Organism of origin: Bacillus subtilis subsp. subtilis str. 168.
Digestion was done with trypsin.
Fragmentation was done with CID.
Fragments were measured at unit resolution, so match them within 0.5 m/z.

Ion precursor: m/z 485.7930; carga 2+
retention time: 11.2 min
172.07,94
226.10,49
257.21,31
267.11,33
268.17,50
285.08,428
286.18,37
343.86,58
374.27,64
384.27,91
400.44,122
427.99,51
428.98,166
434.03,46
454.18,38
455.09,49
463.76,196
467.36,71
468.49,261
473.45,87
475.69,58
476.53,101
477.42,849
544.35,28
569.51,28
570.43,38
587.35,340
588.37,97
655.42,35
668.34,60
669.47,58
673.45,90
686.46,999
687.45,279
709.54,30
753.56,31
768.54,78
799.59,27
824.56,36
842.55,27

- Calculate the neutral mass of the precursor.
  Taking the proton mass 1.00728 off the m/z and then multiplying by 2 gives 969.571 Da.

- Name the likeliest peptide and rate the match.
  NGIVNVRAK
Confidence: 99%

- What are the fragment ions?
  y3	374.27
y4	473.45
y5	587.35
y6	686.46
y6 2+	343.86
y7	799.59
y7 2+	400.44
y8 2+	428.98
b2	172.07
b3	285.08
b4	384.27
b7	753.56
b8	824.56
y5-NH3	570.43
b3-H2O	267.11
b3-NH3	268.17
a3	257.21
y5 13C	588.37
y6 13C	687.45

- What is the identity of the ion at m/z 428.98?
  The annotation at m/z 428.98 is y8 2+, which stands for the last 8 residues (GIVNVRAK), charge 2+.